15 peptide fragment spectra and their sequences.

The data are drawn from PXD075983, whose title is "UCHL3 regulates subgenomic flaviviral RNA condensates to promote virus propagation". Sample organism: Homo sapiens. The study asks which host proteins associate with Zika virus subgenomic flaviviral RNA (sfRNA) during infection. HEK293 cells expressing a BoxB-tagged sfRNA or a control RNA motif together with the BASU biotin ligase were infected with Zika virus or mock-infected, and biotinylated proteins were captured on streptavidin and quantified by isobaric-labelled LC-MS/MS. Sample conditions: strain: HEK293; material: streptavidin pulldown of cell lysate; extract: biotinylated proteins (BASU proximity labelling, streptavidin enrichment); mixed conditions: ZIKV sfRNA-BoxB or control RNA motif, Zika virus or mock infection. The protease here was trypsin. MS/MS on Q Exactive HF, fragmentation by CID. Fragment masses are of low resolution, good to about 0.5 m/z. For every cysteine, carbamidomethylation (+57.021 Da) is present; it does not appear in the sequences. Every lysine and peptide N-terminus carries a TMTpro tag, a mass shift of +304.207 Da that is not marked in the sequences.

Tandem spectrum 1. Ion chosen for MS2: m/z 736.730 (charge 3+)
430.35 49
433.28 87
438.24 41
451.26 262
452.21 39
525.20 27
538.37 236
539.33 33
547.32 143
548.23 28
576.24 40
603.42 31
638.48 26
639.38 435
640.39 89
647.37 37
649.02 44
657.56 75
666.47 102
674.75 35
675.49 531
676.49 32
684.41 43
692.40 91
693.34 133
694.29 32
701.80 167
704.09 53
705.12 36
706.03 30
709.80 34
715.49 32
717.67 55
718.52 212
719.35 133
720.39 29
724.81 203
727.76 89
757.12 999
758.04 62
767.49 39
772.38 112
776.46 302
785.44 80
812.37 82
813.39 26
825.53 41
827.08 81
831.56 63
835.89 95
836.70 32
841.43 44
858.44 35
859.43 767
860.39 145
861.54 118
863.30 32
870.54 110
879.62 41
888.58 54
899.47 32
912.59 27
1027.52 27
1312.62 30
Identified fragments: 433.28 b(1) | 451.26 y(1) | 452.21 y(1) 13C | 538.37 y(2) | 539.33 y(2) 13C | 547.32 b(2) | 548.23 b(2) 13C | 639.38 y(3) | 640.39 y(3) 13C | 666.47 y(10)-H2O++ | 675.49 y(10)++ | 692.40 b(10)++ | 772.38 b(4) | 776.46 b(12)-H2O++ | 785.44 b(12)++ | 825.53 y(5) | 827.08 b(13)-H2O++ | 835.89 b(13)++ | 841.43 b(5)-H2O | 859.43 b(5) | 860.39 b(5) 13C | 870.54 b(14)-H2O++ | 888.58 y(14)++ | 912.59 y(6) | 1027.52 y(7)
Best match: QNPQSPPQDSSVTSK, 0.99
Chemical formula: C81[13C]14H156N22[15N]4O33; Intensity explained: 54%; Neutral mass: 2207.168 Da; Residues the ladder does not order: P3-Q4, P6-Q8, S11-V12

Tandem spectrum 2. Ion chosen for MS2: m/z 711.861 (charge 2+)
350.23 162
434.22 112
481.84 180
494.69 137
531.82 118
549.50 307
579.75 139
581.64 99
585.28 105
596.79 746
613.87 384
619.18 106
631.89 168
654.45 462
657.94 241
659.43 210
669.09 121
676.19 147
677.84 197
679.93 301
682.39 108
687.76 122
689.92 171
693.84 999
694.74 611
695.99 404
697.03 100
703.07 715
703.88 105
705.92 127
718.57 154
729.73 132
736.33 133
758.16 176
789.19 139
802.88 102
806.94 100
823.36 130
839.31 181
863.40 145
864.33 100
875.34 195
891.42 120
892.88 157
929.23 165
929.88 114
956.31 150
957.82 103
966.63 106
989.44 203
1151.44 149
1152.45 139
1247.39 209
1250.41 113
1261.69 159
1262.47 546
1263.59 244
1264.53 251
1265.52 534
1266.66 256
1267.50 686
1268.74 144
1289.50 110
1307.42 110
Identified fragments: 434.22 b(1) | 703.07 prec-H2O++ | 736.33 b(4) | 823.36 b(5) | 875.34 y(9) | 989.44 y(10) | 1151.44 b(9)
Best match: ENSTSSGPSPR, 0.90
Chemical formula: C51[13C]7H96N16[15N]2O23; Intensity explained: 11%; Neutral mass: 1421.707 Da; Residues the ladder does not order: S3-T4, S6-S9, P10-R11

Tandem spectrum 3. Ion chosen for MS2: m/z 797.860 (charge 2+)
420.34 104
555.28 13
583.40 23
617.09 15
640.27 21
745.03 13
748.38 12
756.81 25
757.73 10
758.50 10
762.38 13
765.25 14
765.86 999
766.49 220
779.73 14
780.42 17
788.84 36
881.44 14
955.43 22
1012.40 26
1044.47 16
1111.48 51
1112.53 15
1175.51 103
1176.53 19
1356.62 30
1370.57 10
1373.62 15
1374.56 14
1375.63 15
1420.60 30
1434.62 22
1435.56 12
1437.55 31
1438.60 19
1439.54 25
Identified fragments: 420.34 b(1) | 555.28 a(2) | 583.40 b(2) | 640.27 b(3) | 766.49 a(5) | 788.84 prec-H2O++ | 881.44 b(6) | 955.43 y(9) | 1012.40 y(10) | 1044.47 b(7) | 1175.51 y(11) | 1176.53 y(11) 13C | 1420.60 b(11)
Best match: DYGPGSYGGM[Oxidation]DR, 0.90
Chemical formula: C61[13C]7H100N16[15N]2O24S; Intensity explained: 32%; Neutral mass: 1593.705 Da; Residues the ladder does not order: P4-S6, G8-D11

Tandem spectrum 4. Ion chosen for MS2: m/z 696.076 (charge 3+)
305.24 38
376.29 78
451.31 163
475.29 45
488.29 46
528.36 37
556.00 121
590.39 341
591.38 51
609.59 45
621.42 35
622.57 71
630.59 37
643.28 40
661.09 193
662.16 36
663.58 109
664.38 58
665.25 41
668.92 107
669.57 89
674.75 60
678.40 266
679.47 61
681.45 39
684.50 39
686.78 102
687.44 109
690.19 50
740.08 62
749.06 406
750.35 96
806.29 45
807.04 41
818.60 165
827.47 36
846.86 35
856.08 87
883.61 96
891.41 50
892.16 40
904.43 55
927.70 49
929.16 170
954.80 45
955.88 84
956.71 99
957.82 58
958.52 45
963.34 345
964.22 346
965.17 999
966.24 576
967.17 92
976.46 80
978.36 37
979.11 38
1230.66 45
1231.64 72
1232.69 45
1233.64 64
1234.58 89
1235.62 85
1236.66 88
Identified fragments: 376.29 b(1) | 451.31 y(1) | 475.29 b(2) | 556.00 y(4)++ | 590.39 b(3) | 591.38 b(3) 13C | 668.92 y(6)++ | 749.06 y(7)++ | 750.35 b(4) | 818.60 b(9)++ | 856.08 y(9)++ | 883.61 y(2) | 958.52 b(6)-H2O | 976.46 b(6)
Best match: AVDCPENIKK, 0.99
Chemical formula: C73[13C]21H159N17[15N]6O26S; Intensity explained: 26%; Neutral mass: 2085.206 Da; Residues the ladder does not order: P5-E6, N7-I8

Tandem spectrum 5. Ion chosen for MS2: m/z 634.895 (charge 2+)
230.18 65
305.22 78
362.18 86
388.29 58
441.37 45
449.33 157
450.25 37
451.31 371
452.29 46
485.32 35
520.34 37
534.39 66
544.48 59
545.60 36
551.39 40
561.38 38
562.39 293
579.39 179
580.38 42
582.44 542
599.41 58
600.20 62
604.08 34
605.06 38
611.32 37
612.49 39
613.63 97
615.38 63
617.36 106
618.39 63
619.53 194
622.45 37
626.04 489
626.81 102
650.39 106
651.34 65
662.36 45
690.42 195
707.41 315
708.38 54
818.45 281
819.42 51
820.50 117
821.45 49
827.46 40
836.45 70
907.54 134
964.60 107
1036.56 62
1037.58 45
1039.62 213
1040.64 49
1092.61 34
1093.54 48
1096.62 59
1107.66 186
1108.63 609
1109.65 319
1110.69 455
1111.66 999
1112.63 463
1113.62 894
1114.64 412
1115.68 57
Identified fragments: 362.18 b(1) | 449.33 b(2) | 450.25 b(2) 13C | 451.31 y(1) | 452.29 y(1) 13C | 534.39 a(3) | 544.48 b(3)-H2O | 561.38 y(2)-H2O | 562.39 b(3) | 579.39 y(2) | 580.38 y(2) 13C | 619.53 b(4) | 626.04 prec-H2O++ | 650.39 y(3) | 690.42 b(5) | 707.41 y(4) | 708.38 y(4) 13C | 818.45 b(6) | 819.42 b(6) 13C | 820.50 y(5) | 821.45 y(5) 13C | 907.54 y(6)
Best match: GSLGAQK, 0.99
Chemical formula: C43[13C]14H99N11[15N]4O16; Intensity explained: 33%; Neutral mass: 1267.775 Da; Residues the ladder does not order: none

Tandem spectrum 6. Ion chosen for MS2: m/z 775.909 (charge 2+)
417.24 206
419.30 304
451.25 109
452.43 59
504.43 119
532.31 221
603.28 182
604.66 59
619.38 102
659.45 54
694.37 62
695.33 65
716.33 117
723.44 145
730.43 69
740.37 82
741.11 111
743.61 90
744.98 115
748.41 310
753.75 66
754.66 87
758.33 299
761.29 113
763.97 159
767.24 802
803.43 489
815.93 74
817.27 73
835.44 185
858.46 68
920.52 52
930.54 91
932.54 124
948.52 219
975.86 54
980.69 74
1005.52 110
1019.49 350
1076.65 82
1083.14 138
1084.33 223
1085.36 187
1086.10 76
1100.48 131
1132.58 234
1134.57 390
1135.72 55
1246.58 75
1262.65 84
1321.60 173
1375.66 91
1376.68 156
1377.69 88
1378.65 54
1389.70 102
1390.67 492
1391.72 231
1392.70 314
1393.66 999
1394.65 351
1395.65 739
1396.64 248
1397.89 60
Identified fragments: 417.24 y(3) | 419.30 b(1) | 504.43 a(2) | 532.31 b(2) | 603.28 y(5) | 619.38 b(3) | 716.33 y(6) | 730.43 b(4)-H2O | 748.41 b(4) | 767.24 prec-H2O++ | 803.43 y(7) | 835.44 b(5) | 920.52 a(6) | 930.54 b(6)-H2O | 932.54 y(8) | 948.52 b(6) | 1005.52 b(7) | 1019.49 y(9) | 1132.58 y(10) | 1134.57 b(8) | 1135.72 b(8) 13C | 1262.65 b(9) | 1376.68 b(10) | 1377.69 b(10) 13C
Best match: NISESLGEQNR, 0.99
Chemical formula: C57[13C]7H108N18[15N]2O24; Intensity explained: 43%; Neutral mass: 1549.803 Da; Residues the ladder does not order: none

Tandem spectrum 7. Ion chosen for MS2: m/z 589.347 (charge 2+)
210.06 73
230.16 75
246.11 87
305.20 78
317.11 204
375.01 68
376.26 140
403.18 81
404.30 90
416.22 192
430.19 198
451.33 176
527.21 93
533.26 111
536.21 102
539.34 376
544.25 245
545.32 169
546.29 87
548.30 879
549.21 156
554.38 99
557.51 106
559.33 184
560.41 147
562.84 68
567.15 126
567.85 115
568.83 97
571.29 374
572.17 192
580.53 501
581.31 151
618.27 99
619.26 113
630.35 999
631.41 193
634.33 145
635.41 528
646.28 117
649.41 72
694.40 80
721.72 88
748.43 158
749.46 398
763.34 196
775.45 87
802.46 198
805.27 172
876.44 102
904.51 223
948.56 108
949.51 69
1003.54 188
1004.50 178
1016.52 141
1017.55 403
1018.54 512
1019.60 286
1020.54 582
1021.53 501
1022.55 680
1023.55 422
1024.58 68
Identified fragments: 376.26 b(1) | 430.19 y(4) | 548.30 b(3) | 549.21 b(3) 13C | 580.53 prec-H2O++ | 630.35 y(6) | 631.41 y(6) 13C | 649.41 b(4) | 748.43 b(5) | 802.46 y(8) | 805.27 b(6) | 904.51 b(7) | 1003.54 b(8)
Best match: AGDTVGVVR, 0.99
Chemical formula: C44[13C]7H89N13[15N]2O16; Intensity explained: 29%; Neutral mass: 1176.679 Da; Residues the ladder does not order: G2-D3

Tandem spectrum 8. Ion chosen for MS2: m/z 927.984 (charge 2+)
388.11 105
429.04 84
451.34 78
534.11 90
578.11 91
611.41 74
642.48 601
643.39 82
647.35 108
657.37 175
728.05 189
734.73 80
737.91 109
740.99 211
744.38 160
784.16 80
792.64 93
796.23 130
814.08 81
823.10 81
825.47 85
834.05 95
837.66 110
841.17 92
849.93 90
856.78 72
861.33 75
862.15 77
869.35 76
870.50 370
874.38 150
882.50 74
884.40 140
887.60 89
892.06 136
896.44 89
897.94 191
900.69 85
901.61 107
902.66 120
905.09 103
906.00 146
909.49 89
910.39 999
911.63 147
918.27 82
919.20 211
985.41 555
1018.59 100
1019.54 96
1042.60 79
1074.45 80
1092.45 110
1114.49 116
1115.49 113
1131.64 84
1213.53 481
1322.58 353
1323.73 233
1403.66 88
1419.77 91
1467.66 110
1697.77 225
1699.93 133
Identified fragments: 642.48 y(5) | 643.39 y(5) 13C | 870.50 y(7) | 919.20 prec-H2O++ | 985.41 b(5) or y(8) | 1114.49 y(9) | 1213.53 b(7) | 1403.66 y(11)
Best match: FCEEDIDQILLR, 0.90
Chemical formula: C75[13C]7H132N18[15N]2O26S; Intensity explained: 25%; Neutral mass: 1853.953 Da; Residues the ladder does not order: C2-E3, E4-D5, I6-D7, Q8-R12

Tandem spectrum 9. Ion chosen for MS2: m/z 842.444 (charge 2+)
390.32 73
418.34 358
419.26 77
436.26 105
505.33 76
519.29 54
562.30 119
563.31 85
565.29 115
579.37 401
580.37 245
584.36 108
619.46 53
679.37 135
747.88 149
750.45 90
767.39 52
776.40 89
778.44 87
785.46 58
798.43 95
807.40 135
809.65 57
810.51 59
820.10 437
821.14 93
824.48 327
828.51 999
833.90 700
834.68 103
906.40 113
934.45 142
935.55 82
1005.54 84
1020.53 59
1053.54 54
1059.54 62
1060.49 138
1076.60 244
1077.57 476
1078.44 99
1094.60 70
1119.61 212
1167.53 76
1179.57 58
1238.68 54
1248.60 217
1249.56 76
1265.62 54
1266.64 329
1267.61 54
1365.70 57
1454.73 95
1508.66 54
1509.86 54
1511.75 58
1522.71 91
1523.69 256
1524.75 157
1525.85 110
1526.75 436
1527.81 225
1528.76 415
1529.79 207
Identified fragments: 418.34 y(4) | 419.26 y(4) 13C | 436.26 b(1) | 565.29 b(2) | 679.37 b(3) | 750.45 b(4) | 778.44 y(7) | 807.40 b(5) | 833.90 prec-H2O++ | 906.40 b(6) | 934.45 y(9) | 935.55 y(9) 13C | 1005.54 y(10) | 1020.53 b(7) | 1119.61 y(11) | 1167.53 b(8) | 1238.68 a(9) | 1248.60 y(12) | 1266.64 b(9) | 1267.61 b(9) 13C | 1365.70 b(10)
Best match: MENAGVNFVVSGR, 0.99
Chemical formula: C66[13C]7H119N19[15N]2O22S; Intensity explained: 31%; Neutral mass: 1682.873 Da; Residues the ladder does not order: S11-R13

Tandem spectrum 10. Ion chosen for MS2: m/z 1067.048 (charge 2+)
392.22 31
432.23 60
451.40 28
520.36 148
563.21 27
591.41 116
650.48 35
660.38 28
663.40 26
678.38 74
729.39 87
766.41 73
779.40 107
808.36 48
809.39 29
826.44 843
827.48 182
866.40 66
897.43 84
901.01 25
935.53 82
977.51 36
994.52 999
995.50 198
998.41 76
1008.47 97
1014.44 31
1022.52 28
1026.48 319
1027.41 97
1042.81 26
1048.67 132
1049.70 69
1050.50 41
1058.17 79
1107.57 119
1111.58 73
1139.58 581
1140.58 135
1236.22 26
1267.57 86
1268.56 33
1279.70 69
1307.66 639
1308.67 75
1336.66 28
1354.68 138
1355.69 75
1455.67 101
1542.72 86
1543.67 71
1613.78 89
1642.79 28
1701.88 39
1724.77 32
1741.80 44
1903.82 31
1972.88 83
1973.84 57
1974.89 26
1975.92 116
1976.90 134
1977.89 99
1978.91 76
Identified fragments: 392.22 b(1) | 432.23 y(4) | 520.36 b(2) | 563.21 a(3) | 591.41 b(3) | 650.48 a(4) | 660.38 b(4)-H2O | 678.38 b(4) | 729.39 y(7) | 779.40 b(5) | 808.36 y(8)-H2O | 826.44 y(8) | 827.48 y(8) 13C | 866.40 b(6) | 897.43 y(9) | 977.51 y(10)-NH3 | 994.52 y(10) | 995.50 y(10) 13C | 998.41 a(7) | 1008.47 b(7)-H2O | 1026.48 b(7) | 1027.41 b(7) 13C | 1058.17 prec-H2O++ | 1107.57 y(11) | 1111.58 a(8) | 1139.58 b(8) | 1140.58 b(8) 13C | 1267.57 y(12) | 1268.56 y(12) 13C | 1279.70 a(10) | 1307.66 b(10) | 1308.67 b(10) 13C | 1336.66 y(13)-H2O | 1354.68 y(13) | 1355.69 y(13) 13C | 1455.67 y(14) | 1542.72 y(15) | 1543.67 y(15) 13C | 1613.78 y(16) | 1701.88 b(14) | 1724.77 y(17)-NH3 | 1741.80 y(17)
Best match: SQASTSCLPAPPAESVAR, 0.99
Chemical formula: C83[13C]7H150N24[15N]2O31S; Intensity explained: 83%; Neutral mass: 2132.081 Da; Residues the ladder does not order: P12-E14, S15-R18

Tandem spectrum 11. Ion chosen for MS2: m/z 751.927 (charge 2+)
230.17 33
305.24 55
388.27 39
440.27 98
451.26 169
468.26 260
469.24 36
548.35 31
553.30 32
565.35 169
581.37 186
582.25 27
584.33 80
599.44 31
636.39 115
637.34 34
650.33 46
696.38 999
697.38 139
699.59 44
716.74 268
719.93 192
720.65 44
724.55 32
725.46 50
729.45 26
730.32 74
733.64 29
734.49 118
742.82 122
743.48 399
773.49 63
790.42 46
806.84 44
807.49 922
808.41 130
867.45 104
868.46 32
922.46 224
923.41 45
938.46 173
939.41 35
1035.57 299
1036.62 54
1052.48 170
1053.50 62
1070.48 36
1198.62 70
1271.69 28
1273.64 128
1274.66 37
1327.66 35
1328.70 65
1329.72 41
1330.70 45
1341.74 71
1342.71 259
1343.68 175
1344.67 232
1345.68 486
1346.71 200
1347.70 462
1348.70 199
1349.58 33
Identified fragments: 440.27 a(1) | 451.26 y(1) | 468.26 b(1) | 469.24 b(1) 13C | 548.35 y(2)-NH3 | 553.30 a(2) | 565.35 y(2) | 581.37 b(2) | 582.25 b(2) 13C | 636.39 y(3) | 637.34 y(3) 13C | 696.38 b(3) | 697.38 b(3) 13C | 725.46 a(4) | 742.82 prec-H2O++ | 790.42 y(5)-NH3 | 807.49 y(5) | 808.41 y(5) 13C | 867.45 b(5) | 868.46 b(5) 13C | 922.46 y(6) | 923.41 y(6) 13C | 938.46 b(6) | 939.41 b(6) 13C | 1035.57 y(7) | 1036.62 y(7) 13C | 1052.48 b(7) | 1053.50 b(7) 13C
Best match: YLDGNANK, 0.99
Chemical formula: C54[13C]14H109N13[15N]4O20; Intensity explained: 53%; Neutral mass: 1501.839 Da; Residues the ladder does not order: G4-N5

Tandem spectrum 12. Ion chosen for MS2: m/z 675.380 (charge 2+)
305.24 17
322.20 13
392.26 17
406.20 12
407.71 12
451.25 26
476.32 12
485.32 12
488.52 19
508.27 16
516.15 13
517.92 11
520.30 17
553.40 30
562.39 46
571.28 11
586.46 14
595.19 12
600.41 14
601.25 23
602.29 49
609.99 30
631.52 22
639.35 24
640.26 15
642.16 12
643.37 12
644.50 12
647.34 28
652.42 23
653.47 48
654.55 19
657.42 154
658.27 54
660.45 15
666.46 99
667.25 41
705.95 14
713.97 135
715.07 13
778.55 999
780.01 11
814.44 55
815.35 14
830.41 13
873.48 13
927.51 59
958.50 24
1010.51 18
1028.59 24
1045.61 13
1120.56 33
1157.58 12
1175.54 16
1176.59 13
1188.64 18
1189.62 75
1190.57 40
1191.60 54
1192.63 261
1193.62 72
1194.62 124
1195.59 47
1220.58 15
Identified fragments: 639.35 a(3) | 666.46 prec-H2O++ | 814.44 b(4) | 815.35 b(4) 13C | 927.51 b(5) | 958.50 y(7) | 1028.59 b(6)
Best match: SQFFITFR, 0.90
Chemical formula: C59[13C]7H97N13[15N]2O15; Intensity explained: 9%; Neutral mass: 1348.745 Da; Residues the ladder does not order: Q2-F4, F7-R8

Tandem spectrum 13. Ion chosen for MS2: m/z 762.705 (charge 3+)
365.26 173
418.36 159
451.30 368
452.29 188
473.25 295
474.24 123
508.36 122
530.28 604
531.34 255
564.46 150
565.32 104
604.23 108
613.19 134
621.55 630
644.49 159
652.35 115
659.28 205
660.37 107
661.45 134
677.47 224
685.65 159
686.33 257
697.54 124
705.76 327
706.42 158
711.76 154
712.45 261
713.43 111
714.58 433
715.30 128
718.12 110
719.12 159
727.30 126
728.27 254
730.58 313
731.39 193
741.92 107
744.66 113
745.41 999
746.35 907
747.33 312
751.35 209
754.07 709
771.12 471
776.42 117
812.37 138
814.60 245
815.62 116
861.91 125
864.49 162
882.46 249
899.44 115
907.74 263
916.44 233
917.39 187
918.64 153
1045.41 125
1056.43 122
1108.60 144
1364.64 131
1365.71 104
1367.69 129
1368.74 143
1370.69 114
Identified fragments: 473.25 y(4) | 474.24 y(4) 13C | 530.28 y(5) | 531.34 y(5) 13C | 621.55 b(8)++ | 652.35 b(3) | 659.28 y(6) | 660.37 y(6) 13C | 714.58 b(10)++ | 746.35 y(7) | 747.33 y(7) 13C | 771.12 b(11)++ | 812.37 b(4) | 814.60 b(12)++ | 899.44 b(5) | 907.74 b(14)++ | 916.44 y(9) | 1045.41 y(10) | 1056.43 b(17)++ | 1370.69 b(9)
Best match: FSLCSDNLEGISEGPSNR, 0.99
Chemical formula: C89[13C]7H153N25[15N]2O35S; Intensity explained: 40%; Neutral mass: 2285.093 Da; Residues the ladder does not order: F1-L3, D6-L8, P15-N17

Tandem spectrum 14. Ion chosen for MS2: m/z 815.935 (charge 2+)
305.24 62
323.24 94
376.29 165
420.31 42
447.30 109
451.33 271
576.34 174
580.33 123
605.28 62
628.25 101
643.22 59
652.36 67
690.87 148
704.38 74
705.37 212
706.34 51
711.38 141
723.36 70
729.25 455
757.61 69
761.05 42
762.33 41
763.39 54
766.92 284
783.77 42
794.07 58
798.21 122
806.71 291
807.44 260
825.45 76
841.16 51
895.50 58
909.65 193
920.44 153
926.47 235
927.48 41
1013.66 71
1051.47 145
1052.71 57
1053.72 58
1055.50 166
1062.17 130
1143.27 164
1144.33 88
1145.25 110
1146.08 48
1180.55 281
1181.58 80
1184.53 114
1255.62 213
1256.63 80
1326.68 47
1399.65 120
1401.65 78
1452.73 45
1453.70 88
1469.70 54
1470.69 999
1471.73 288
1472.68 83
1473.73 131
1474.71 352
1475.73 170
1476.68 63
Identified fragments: 376.29 b(1) | 447.30 b(2) | 451.33 y(1) | 576.34 b(3) | 580.33 y(2) | 628.25 y(8)++ | 705.37 b(4) | 706.34 b(4) 13C | 711.38 y(3) | 825.45 y(4) | 920.44 b(6) | 926.47 y(5) | 927.48 y(5) 13C | 1051.47 b(7) | 1055.50 y(6) | 1180.55 b(8) | 1181.58 b(8) 13C | 1184.53 y(7) | 1255.62 y(8) | 1256.63 y(8) 13C
Best match: AAEETNMEK, 0.99
Chemical formula: C56[13C]14H117N13[15N]4O24S; Intensity explained: 33%; Neutral mass: 1629.855 Da; Residues the ladder does not order: none

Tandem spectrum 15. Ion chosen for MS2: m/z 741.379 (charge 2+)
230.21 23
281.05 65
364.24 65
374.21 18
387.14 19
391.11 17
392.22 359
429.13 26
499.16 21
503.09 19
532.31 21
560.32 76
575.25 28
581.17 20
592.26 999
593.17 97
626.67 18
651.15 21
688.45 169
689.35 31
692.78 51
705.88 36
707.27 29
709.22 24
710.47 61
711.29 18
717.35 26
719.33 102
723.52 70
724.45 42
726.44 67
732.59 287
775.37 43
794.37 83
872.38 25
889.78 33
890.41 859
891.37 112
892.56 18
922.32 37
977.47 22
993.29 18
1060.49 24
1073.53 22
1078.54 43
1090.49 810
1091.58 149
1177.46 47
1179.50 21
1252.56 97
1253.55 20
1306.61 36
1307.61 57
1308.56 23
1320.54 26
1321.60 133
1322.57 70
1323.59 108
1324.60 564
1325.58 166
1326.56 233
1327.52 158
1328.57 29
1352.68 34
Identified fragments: 364.24 a(1) | 387.14 y(3)-NH3 | 392.22 b(1) | 532.31 a(3) | 560.32 b(3) | 575.25 y(5)-NH3 | 592.26 y(5) | 593.17 y(5) 13C | 688.45 b(4) | 707.27 y(6) | 732.59 prec-H2O++ | 775.37 b(5) | 794.37 y(7) | 872.38 b(6)-H2O | 890.41 b(6) | 891.37 b(6) 13C | 922.32 y(8) | 977.47 b(7) | 1060.49 b(8)-H2O | 1073.53 y(10)-NH3 | 1078.54 b(8) | 1090.49 y(10) | 1091.58 y(10) 13C | 1179.50 b(9) | 1307.61 b(10) | 1308.56 b(10) 13C
Best match: SPAQSDSTTQR, 0.99
Chemical formula: C53[13C]7H101N17[15N]2O24; Intensity explained: 64%; Neutral mass: 1480.743 Da; Residues the ladder does not order: P2-A3